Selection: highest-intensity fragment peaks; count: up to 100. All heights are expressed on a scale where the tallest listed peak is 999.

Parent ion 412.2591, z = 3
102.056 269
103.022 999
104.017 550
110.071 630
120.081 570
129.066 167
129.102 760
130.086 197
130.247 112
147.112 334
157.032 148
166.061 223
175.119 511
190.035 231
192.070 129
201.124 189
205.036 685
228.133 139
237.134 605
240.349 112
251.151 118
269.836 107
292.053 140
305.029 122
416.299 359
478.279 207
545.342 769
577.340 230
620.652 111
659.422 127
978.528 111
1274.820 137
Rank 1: VHINILEIKR
How sure: 0.99
PTMs: none; Formula: C56H99N17O14; Precursor mass error: -0.2 ppm; Matched intensity: 35%; Bonds covered: 5 of 9; From protein: Small ribosomal subunit protein uS3 (rpsC, P21465); Position in protein: 98-107; Organism: Bacillus subtilis; Observed mass: 1233.755 Da; Order not fixed by the main ion series: V1-H2, I3-I5, I8-K9
Annotated peaks:
- imm E, 102.056
- imm H, 110.071
- y1, 175.119
- b2, 237.134
- y3, 416.299
- internal HINI, 478.279
- y4, 545.342
- b5, 577.340

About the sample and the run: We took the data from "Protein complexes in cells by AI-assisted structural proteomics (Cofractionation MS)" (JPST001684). The sample material stems from Bacillus subtilis subsp. subtilis str. 168. Sample details: strain: 168. Digestion enzyme: trypsin. Instrument of acquisition: Q Exactive.